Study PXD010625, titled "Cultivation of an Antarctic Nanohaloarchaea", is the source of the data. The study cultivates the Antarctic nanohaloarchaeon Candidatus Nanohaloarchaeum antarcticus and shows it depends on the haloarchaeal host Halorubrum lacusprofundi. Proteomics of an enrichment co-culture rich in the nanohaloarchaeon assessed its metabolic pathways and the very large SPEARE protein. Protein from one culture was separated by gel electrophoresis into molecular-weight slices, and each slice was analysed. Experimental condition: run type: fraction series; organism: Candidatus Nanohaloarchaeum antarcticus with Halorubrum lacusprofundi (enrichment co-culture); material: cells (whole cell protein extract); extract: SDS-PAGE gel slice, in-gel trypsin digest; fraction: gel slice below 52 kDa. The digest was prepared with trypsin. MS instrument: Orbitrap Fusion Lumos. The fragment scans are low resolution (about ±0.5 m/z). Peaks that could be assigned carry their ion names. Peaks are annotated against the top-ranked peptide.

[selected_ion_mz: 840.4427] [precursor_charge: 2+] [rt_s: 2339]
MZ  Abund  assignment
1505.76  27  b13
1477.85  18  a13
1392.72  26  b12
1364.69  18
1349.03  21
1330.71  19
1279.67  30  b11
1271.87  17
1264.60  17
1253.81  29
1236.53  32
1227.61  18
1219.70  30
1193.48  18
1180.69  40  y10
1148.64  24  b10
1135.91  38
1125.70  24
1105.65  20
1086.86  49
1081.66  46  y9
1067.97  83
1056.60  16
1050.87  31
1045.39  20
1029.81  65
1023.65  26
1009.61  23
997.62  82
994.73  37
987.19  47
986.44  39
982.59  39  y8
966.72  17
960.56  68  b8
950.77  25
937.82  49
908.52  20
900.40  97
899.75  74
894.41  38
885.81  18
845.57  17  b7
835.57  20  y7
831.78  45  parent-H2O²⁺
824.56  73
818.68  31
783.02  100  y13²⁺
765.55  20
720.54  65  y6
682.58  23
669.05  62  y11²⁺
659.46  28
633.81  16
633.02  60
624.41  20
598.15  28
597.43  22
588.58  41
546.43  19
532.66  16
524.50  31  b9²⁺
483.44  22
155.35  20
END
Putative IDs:
- DIDRVVFDSTMLLR (confidence 99%)
PTMs: none | Chemical formula: C73H122N20O23S | Calculated mass: 1678.8712 Da | Bonds covered: 12 of 13 | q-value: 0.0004 | Residues the ladder does not order: I2-D3